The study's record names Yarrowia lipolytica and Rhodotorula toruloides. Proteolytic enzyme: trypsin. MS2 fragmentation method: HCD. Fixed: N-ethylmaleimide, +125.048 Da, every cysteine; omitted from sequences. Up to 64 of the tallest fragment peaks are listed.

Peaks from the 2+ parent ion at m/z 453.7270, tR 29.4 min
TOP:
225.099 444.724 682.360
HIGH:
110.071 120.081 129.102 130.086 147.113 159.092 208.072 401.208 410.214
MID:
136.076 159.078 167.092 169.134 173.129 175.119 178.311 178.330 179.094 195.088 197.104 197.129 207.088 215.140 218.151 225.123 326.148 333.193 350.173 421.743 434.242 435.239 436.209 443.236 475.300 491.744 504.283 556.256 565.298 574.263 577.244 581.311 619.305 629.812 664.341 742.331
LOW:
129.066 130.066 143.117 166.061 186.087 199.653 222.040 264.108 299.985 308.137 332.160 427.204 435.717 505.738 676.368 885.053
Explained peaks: y1 +K at 147.113; y2 +W at 333.193; y3 +T at 434.242; y4 +F at 581.311; y5 +T at 682.360; y6^2 +H at 410.214; b2 +SH at 225.099; b3 +T at 326.148; b5 +FT at 574.263; y1-H2O at 129.102; y1-NH3 at 130.086; y5-H2O at 664.341; y6-H2O^2 at 401.208; b2-H2O at 207.088; b3-H2O at 308.137; b5-H2O at 556.256; b6-H2O at 742.331; a2 at 197.104; prec-H2O^2 at 444.724; int. TFT-H2O at 332.160; int. TFT at 350.173; H immonium at 110.071; F immonium at 120.081; W immonium at 159.092
Potential peptides:
1. SHTFTWK - 99%
Theoretical neutral mass: 905.4396 Da | Mass error: -0.1 ppm | Matched intensity: 71% | Backbone bonds with an ion: 6 of 6 | Peptide ends: one end was not made by the enzyme | Order not shown by the fragments: none